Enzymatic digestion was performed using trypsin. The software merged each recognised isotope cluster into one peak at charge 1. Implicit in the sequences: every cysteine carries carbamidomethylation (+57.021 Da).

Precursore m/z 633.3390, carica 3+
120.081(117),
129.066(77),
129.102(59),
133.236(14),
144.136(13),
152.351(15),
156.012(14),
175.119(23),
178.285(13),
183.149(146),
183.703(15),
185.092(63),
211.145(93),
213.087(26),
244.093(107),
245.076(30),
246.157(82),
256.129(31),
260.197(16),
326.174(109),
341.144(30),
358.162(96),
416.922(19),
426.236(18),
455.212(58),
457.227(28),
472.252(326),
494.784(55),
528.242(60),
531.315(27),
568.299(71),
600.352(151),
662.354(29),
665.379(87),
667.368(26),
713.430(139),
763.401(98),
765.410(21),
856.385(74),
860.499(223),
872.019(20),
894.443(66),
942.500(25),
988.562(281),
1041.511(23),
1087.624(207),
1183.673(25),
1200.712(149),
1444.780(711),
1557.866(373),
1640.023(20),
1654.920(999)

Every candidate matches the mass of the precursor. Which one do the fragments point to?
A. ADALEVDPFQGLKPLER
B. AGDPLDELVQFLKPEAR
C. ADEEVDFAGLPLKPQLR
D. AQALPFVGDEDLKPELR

B - AGDPLDELVQFLKPEAR. How many b and y ions does each candidate match? 2 for A, 17 for B, 1 for C and 1 for D.

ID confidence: 99%
Peaks accounted for:
m/z 120.081: F immonium
m/z 129.066: b2
m/z 175.119: y1
m/z 183.149: internal PL-CO
m/z 185.092: internal DP-CO
m/z 211.145: internal PL
m/z 213.087: internal DP
m/z 244.093: b3
m/z 245.076: internal DE
m/z 246.157: y2
m/z 326.174: internal DPL
m/z 341.144: b4
m/z 358.162: internal LDE
m/z 426.236: internal KPEA
m/z 455.212: internal PLDE
m/z 457.227: internal DELV
m/z 472.252: y4
m/z 494.784: y8++
m/z 568.299: internal PLDEL
m/z 600.352: y5
m/z 665.379: y11++
m/z 667.368: internal PLDELV
m/z 713.430: y6
m/z 860.499: y7
m/z 988.562: y8
m/z 1087.624: y9
m/z 1183.673: y10-NH3
m/z 1200.712: y10
m/z 1444.780: y12
m/z 1557.866: y13
m/z 1654.920: y14